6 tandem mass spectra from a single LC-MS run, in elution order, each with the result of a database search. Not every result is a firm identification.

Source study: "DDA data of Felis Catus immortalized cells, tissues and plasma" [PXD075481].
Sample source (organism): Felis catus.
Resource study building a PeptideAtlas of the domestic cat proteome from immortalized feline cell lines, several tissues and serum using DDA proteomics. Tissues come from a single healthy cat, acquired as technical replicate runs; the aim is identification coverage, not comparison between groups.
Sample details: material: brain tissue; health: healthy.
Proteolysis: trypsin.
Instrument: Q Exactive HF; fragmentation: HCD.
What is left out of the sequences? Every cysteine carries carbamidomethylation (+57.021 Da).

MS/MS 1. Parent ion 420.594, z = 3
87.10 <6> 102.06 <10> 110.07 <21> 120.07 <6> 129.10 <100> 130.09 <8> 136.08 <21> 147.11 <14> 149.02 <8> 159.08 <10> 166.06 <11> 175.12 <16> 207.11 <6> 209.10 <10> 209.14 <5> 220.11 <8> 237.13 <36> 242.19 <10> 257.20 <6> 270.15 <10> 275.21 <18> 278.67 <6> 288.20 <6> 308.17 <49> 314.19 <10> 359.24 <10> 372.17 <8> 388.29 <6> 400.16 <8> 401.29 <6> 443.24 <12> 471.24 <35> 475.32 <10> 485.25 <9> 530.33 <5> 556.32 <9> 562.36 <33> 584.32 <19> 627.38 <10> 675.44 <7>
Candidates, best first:
1. VHAYIISSLKK as its M+1 isotope | 90%
PTMs: none; Theoretical neutral mass: 1257.7445 Da
Identified fragments: Imm-H (110.07), y1-H2O (129.10), y1-NH3 (130.09), Imm-Y (136.08), y1 (147.11), int(HA) (209.10), a2 (209.14), b2 (237.13), int(LK) (242.19), y2-H2O (257.20), y2 (275.21), b3 (308.17), int(HAY) (372.17), y3 (388.29), a4 (443.24), b4 (471.24), y4 (475.32), int(HAYI) (485.25), a5 (556.32), y5 (562.36), b5 (584.32), y6 (675.44)

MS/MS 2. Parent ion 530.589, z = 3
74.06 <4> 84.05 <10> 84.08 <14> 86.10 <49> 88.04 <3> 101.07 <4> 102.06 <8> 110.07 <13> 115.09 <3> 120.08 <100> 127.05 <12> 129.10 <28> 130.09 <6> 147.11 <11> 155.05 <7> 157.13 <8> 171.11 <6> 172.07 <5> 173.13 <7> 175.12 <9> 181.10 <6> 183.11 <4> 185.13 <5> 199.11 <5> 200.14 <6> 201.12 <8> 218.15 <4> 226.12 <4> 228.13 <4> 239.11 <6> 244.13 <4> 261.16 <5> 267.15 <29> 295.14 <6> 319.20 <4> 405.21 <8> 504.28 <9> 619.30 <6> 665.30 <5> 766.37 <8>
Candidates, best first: no reliable match

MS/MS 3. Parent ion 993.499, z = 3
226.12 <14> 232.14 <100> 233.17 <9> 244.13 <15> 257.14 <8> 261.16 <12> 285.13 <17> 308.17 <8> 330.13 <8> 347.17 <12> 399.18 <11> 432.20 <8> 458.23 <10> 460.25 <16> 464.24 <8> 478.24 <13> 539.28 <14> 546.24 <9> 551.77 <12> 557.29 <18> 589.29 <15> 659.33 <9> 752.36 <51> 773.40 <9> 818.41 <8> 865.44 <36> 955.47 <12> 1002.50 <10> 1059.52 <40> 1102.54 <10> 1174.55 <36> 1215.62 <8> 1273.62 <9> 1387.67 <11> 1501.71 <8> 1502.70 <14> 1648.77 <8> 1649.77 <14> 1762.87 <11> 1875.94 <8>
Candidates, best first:
1. DSPIDRLLGEGFSDLFLTDGRIPAAM(ox)R | 45%
2. something unlisted | 55%
Identified fragments: y4 (464.24), y9 (1002.50), b13 (1387.67), b14 (1502.70), b16 (1762.87), b17 (1875.94)

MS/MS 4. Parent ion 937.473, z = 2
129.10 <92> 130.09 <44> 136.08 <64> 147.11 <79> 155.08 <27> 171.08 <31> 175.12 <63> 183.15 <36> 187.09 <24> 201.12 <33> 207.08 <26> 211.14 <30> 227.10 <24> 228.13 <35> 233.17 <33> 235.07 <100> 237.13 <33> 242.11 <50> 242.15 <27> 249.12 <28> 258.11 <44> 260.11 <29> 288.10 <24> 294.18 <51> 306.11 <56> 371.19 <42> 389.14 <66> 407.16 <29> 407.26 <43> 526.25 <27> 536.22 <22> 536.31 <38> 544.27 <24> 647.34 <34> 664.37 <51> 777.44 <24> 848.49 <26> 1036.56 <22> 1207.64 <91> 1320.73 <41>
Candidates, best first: unknown

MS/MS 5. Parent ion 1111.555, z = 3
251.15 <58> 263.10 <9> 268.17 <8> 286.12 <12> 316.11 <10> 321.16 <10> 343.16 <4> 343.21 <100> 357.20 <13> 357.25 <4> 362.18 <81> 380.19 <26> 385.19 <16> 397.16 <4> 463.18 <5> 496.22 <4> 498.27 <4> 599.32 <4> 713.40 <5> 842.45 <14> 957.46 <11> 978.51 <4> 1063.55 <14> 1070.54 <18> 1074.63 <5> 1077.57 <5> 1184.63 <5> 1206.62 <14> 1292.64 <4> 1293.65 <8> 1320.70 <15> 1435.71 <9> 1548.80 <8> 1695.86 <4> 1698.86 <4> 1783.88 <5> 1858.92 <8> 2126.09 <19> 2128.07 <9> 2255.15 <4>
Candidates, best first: unidentified
Seems to contain ions of: HLEPGMVLTVEPGIYFIDHLLDEALADPAR (3+, m/z 1111.23): b2 (251.15), y3 (343.21), b3 (380.19), y9 (957.46), b9 (978.51), y10 (1070.54), b10 (1077.57), b11 (1206.62), y12 (1320.70), y13 (1435.71), y14 (1548.80), y15 (1695.86), y19 (2126.09), y20 (2255.15)

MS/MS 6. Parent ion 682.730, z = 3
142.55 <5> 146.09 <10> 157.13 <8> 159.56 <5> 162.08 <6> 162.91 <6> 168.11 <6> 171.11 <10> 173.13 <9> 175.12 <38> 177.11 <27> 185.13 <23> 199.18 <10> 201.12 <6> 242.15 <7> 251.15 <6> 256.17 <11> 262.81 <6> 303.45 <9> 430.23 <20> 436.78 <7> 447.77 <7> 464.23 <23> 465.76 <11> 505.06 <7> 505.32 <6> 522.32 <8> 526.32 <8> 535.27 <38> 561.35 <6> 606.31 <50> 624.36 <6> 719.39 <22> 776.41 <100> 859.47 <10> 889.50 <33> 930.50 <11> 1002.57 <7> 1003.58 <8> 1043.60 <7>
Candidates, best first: no peptide assigned